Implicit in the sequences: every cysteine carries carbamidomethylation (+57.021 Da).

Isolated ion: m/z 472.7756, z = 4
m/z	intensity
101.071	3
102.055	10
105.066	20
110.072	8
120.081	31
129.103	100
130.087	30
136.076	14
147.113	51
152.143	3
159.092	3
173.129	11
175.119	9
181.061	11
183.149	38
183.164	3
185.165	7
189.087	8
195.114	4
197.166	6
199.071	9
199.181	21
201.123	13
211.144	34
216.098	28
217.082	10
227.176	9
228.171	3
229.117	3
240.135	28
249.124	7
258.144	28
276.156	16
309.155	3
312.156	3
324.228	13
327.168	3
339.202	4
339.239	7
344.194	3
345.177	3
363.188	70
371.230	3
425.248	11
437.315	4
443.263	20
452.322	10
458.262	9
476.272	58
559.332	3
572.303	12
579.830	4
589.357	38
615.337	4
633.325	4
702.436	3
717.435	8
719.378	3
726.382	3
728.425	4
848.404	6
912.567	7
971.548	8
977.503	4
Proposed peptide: SQKVEFEKPLILLSEK
Confidence: 99%
PTMs: none
Formula: C87H146N20O26
Precursor error: +0.8 ppm
Bonds covered: 12 of 15
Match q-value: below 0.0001
From protein: Heat shock protein 60 (hsp60, Q1K566)
Taxon: Neurospora crassa
Neutral mass: 1887.073 Da
Order not fixed by the main ion series: S1-Q2, E7-K8, P9-L10
Peak labels:
| m/z | ion |
|---|---|
| 147.113 | y1 |
| 276.156 | y2 |
| 363.188 | y3 |
| 476.272 | y4 |
| 589.357 | y5 |
| 702.436 | y6 |
| 912.567 | y8 |
| 216.098 | b2 |
| 344.194 | b3 |
| 443.263 | b4 |
| 572.303 | b5 |
| 719.378 | b6 |
| 129.103 | y1-H2O |
| 130.087 | y1-NH3 |
| 258.144 | y2-H2O |
| 345.177 | y3-H2O |
| 458.262 | y4-H2O |
| 199.071 | b2-NH3 |
| 327.168 | b3-NH3 |
| 425.248 | b4-H2O |
| 173.129 | int LS-CO |
| 183.149 | int PL-CO |
| 189.087 | int SE-CO |
| 199.181 | int LI-CO |
| 201.123 | int LS |
| 211.144 | int PL |
| 217.082 | int SE |
| 227.176 | int LI |
| 228.171 | int KV |
| 229.117 | int VE |
| 324.228 | int PLI |
| 339.239 | int KPL |
| 437.315 | int PLIL |
| 452.322 | int KPLI |
| 101.071 | imm. Q |
| 102.055 | imm. E |
| 120.081 | imm. F |

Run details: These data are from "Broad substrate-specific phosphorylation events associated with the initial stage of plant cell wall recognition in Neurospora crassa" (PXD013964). Source species: Neurospora crassa. Recorded for this sample: strain: FGSC 2489; genotype: wild type; medium: Vogel's salts, pre-grown on 2% sucrose; treatment: D-galacturonic acid + L-rhamnose; dose: 1 mM each; time: 2 minute. Digestion of the proteins employed trypsin. Measured on Q Exactive.